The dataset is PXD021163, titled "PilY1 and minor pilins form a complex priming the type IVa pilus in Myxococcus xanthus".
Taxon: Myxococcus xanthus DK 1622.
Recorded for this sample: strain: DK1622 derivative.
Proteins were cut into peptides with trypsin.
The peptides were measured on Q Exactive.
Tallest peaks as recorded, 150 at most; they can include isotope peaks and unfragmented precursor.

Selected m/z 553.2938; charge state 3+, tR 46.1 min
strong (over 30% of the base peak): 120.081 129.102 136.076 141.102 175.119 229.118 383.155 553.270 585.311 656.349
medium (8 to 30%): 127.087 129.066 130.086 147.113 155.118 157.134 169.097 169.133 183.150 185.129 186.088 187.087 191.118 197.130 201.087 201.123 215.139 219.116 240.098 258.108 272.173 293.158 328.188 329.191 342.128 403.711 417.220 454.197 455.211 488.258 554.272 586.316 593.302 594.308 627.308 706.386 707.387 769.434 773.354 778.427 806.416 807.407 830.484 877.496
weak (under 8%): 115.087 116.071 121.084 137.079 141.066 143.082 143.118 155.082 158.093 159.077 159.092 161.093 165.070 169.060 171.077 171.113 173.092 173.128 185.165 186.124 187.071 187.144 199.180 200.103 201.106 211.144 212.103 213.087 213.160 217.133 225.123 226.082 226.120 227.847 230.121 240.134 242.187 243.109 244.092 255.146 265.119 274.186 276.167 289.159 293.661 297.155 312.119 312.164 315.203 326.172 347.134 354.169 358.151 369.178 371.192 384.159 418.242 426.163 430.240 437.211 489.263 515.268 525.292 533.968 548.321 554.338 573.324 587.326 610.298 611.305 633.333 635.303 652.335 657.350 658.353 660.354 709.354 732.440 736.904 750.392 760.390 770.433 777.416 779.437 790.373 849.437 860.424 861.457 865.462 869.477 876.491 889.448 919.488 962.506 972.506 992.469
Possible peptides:
- AIENQAYVLAPAQGGR (almost certain)
Mods: none | Precursor error: +0.7 ppm | Intensity explained: 31% | Bonds covered: 10 of 15 | Protein match: Hydrolase, carbon-nitrogen family (MXAN_2064, Q1DAN0) | Taxon: Myxococcus xanthus | Precursor neutral mass: 1656.860 Da
What each peak is:
136.076 imm. Y
137.079 imm. Y M+1
157.134 a2
158.093 y1-NH3
175.119 y1
185.129 b2
240.134 internal APA
243.109 internal QGG
289.159 y3
293.158 y6^2
293.661 y6^2 M+1
297.155 internal PAQ
417.220 y4
488.258 y5
489.263 y5 M+1
585.311 y6
586.316 y6 M+1
627.308 b6
656.349 y7
657.350 y7 M+1
658.353 y7 M+2
769.434 y8
770.433 y8 M+1
773.354 b7-NH3
790.373 b7
889.448 b8